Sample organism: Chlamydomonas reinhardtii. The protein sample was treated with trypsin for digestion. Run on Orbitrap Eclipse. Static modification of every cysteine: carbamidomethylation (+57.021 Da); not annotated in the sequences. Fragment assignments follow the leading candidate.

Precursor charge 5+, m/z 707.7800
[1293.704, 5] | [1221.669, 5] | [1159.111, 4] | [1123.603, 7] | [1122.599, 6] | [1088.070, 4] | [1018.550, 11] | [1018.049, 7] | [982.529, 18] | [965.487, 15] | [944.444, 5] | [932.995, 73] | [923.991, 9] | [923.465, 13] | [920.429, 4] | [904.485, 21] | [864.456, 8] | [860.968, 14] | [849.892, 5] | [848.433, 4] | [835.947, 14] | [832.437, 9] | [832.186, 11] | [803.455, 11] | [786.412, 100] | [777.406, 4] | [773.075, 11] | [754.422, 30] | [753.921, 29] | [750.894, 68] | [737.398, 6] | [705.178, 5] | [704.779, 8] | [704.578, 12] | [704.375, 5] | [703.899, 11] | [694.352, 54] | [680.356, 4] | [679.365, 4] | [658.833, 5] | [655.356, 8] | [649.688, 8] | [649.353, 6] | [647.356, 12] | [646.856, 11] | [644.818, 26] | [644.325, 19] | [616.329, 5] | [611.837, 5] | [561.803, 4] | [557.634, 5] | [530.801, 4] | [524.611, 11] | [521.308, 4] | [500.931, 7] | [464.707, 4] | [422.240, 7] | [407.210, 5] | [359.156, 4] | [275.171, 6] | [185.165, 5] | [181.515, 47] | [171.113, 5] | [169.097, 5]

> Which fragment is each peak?
* 275.171 = y2+ +QK
* 422.240 = y3+ +F
* 521.308 = y4+ +V
* 923.465 = y8+
* 1122.599 = y10+ +AK
* 561.803 = y10++
* 1221.669 = y11+ +V
* 646.856 = y12++ +A
* 753.921 = y14++ +TL
* 803.455 = y15++ +V
* 860.968 = y16++ +D
* 904.485 = y17++ +S
* 932.995 = y18++ +G
* 982.529 = y19++ +V
* 655.356 = y19+++
* 1018.049 = y20++ +A
* 169.097 = b2+ +AP
* 644.818 = b13++
* 694.352 = b14++ +V
* 750.894 = b15++ +L
* 500.931 = b15+++
* 786.412 = b16++ +A
* 524.611 = b16+++
* 835.947 = b17++ +V
* 557.634 = b17+++
* 864.456 = b18++ +G
* 965.487 = b20++ +SD
* 848.433 = y7-H2O+
* 923.991 = y18-H2O++
* 777.406 = b16-H2O++
* 704.375 = precursor-NH3^5
* 171.113 = int(IG)
* 359.156 = int(VGSD)
* 647.356 = y12++ isotope
* 704.578 = precursor-NH3^5 isotope
* 704.779 = precursor-NH3^5 2nd isotope
* 754.422 = y14++ isotope
* 1018.550 = y20++ isotope
* 1123.603 = y10+ isotope

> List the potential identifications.
APPKANSDAHIGEVLAVGSDVTLAVAKGDMVVFQK
How sure: firm, 99%

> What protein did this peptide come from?
Uncharacterized protein (CHLRE_16g673729v5, A8J3C3), residues 68 to 102.

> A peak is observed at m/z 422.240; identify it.
The ion y3+ accounts for m/z 422.240: the last 3 residues (FQK), charge 1+.

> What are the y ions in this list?
y2, y3, y4, y8, y10, y11, y12, y14, y15, y16, y17, y18, y19 and y20.

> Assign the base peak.
The identity of the m/z 786.412 peak is b16++: the first 16 residues (APPKANSDAHIGEVLA), charge 2+.